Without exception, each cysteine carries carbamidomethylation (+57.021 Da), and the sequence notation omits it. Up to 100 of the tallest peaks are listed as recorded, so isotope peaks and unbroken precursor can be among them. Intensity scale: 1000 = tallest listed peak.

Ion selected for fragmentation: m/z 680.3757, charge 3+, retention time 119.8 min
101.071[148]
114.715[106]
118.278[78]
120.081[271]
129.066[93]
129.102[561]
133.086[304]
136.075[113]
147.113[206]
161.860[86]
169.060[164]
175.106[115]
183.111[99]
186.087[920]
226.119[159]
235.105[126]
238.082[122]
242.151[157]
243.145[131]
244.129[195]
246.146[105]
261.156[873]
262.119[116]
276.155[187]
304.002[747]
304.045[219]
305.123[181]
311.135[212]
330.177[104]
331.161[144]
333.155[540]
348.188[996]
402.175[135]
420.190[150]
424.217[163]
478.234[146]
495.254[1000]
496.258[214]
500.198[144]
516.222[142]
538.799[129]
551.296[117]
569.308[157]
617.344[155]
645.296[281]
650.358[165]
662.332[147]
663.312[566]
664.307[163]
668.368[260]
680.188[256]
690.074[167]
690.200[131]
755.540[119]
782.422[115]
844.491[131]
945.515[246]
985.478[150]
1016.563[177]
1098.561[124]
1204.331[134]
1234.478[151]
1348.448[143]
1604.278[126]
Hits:
* QQALQVLQNATQVLLDEK (90%)
Mods: none
Calculated monoisotopic mass: 2038.1059 Da
Error: -0.3 ppm
Backbone bonds with an ion: 8 of 17
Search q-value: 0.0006
Neutral mass: 2038.105 Da
Residues whose order the peaks leave open: Q1-Q5, L7-N9, Q12-V13, L14-D16
What each peak is: 101.071 = a1, 129.102 = y1-H2O, 147.113 = y1, 276.155 = y2, 311.135 = b3-NH3, 424.217 = b4-NH3, 551.296 = b5-H2O, 569.308 = b5, 617.344 = y5, 650.358 = b6-H2O, 668.368 = b6, 844.491 = y7, 945.515 = y8, 1016.563 = y9

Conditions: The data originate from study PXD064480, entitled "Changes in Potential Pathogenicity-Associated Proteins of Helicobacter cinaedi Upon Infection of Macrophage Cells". Organism of origin: Helicobacter cinaedi CCUG 18818 = ATCC BAA-847. Sample details: strain: ATCC BAA-847. The protein sample was treated with trypsin for digestion. MS instrument: Q Exactive HF.